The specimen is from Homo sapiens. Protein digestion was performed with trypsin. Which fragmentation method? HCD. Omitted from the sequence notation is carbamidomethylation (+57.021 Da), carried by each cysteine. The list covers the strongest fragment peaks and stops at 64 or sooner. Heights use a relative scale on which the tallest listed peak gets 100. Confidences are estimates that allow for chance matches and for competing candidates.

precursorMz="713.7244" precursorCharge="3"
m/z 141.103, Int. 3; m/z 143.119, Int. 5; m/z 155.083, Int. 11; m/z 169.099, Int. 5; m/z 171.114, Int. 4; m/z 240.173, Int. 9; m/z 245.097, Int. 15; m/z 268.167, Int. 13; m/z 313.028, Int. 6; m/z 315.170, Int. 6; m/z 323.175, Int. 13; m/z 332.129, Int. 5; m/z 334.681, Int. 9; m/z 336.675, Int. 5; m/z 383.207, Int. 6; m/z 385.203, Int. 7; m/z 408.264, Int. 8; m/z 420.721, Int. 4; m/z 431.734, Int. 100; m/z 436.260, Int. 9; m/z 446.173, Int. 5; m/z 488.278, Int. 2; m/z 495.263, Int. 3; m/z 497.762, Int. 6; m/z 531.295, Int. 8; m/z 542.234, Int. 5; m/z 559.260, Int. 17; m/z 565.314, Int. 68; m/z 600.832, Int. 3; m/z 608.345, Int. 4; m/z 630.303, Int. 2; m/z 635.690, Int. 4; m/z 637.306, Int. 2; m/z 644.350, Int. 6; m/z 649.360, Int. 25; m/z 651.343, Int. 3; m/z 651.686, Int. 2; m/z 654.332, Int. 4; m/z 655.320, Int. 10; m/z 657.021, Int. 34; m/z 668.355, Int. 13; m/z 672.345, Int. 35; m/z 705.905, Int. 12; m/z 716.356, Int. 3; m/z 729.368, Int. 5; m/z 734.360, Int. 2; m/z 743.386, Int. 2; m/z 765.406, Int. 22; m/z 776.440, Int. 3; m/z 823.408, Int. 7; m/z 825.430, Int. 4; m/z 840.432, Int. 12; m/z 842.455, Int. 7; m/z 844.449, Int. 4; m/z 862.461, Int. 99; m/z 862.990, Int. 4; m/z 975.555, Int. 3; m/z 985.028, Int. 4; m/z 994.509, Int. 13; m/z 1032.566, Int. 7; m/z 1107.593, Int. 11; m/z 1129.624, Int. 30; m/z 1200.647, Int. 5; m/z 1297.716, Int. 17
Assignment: VAPM(ox)SNLLPAPGLPPHGQQAK
Confidence in the match: 99%
Mods: oxidation on M4; Monoisotopic mass: 2138.1306 Da; Error: +9.7 ppm; Intensity explained: 84%; Protein: AT-rich interactive domain-containing protein 3B (ARID3B, Q8IVW6); Protein's organism: Homo sapiens; Observed mass: 2138.151 Da; Residues the ladder does not order: V1-A2, S5-L7, G17-K21
Labelled peaks: 531.295 (y(5)) | 668.355 (y(6)) | 334.681 (y(6)++) | 765.406 (y(7)) | 383.207 (y(7)++) | 862.461 (y(8)) | 431.734 (y(8)++) | 975.555 (y(9)) | 488.278 (y(9)++) | 1032.566 (y(10)) | 1129.624 (y(11)) | 565.314 (y(11)++) | 1200.647 (y(12)) | 600.832 (y(12)++) | 1297.716 (y(13)) | 649.360 (y(13)++) | 705.905 (y(14)++) | 862.990 (y(17)++) | 985.028 (y(19)++) | 657.021 (y(19)+++) | 171.114 (b(2)) | 268.167 (b(3)) | 729.368 (b(7)) | 842.455 (b(8)) | 1107.593 (b(11)) | 825.430 (b(8)-NH3) | 143.119 (a(2)) | 240.173 (a(3)) | 141.103 (internal-AP-CO) | 155.083 (internal-PG) | 169.099 (internal-AP) | 245.097 (internal-PM(ox)) | 315.170 (internal-SNL) | 323.175 (internal-PAPG) | 332.129 (internal-PM(ox)S) | 436.260 (internal-PAPGL) | 446.173 (internal-PM(ox)SN) | 559.260 (internal-PM(ox)SNL) | 672.345 (internal-PM(ox)SNLL)